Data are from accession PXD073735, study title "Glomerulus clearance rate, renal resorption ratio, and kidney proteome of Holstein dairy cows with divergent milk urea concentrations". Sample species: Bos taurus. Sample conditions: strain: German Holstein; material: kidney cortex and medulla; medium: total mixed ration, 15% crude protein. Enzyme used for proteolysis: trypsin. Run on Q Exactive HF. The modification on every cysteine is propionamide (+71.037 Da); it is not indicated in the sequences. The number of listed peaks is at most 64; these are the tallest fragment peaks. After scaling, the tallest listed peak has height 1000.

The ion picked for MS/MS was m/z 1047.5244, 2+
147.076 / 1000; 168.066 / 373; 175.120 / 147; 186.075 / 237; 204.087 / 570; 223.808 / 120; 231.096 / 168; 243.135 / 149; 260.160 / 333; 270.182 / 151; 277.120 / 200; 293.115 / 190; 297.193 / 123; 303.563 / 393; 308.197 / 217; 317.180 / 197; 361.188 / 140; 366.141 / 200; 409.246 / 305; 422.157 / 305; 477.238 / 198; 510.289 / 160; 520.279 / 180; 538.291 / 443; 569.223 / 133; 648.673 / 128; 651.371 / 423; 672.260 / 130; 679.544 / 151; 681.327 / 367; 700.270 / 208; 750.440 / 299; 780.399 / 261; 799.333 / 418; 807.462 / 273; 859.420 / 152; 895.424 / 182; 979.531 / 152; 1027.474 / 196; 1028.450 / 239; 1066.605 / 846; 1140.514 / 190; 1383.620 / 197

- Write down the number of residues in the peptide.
  18 residues.

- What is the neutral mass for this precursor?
  The expression (m/z − 1.00728) × 2 evaluates to 2093.034 Da.

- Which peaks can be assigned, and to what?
  y1 (147.076), y10 (1066.605), int PPITE (538.291), int PPITEL (651.371), b6 (799.333), y2 (260.160), b3 (422.157), int TPPI (409.246), b8 (1028.450), int PPI (308.197), b5 (700.270), y3 (317.180), b2 (293.115), int LVG (270.182), y2-NH3 (243.135), b4 (569.223)

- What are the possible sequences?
  - YEEFMVQTPPITELVGLQ	99%